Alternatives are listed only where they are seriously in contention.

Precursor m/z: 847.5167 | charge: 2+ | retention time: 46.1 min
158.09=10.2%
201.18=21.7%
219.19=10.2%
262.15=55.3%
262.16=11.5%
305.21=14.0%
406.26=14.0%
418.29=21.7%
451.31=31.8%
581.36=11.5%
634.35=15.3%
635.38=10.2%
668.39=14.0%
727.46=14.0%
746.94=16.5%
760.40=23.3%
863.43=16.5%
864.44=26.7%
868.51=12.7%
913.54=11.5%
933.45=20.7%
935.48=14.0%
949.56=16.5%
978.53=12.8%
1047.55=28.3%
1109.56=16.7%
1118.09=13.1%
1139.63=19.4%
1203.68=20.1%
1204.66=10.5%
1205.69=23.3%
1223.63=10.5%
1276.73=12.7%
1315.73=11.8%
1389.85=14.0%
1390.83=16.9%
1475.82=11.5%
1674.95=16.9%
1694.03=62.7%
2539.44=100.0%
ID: [iTRAQ8plex]-LYSLSVLYK[iTRAQ8plex]
Match confidence: 98%
Lower-ranked matches: nothing close
Mods: an iTRAQ 8-plex tag on the N-terminus and an iTRAQ 8-plex tag on K9 | Molecular formula: C67[13C]14H132N16[15N]2O20 | Error: -5.1 ppm | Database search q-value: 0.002 | Protein: YKT6 v-SNARE homolog (YKT6, A0ABI7XF10) | Location: 3-11 | Observed mass: 1693.019 Da
Ions assigned:
* 305.21 = intact tag
* 418.29 = b1
* 451.31 = y1
* 581.36 = b2
* 668.39 = b3
* 727.46 = y3
* 868.51 = b5
* 913.54 = y5
* 949.56 = b6-H2O
* 1276.73 = y8

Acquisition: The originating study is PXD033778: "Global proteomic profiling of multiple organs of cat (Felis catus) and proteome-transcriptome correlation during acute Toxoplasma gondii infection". Organism: Felis catus. Conditions of this sample: time: 7 days post-infection. Protease: trypsin. Instrument of acquisition: TripleTOF 5600.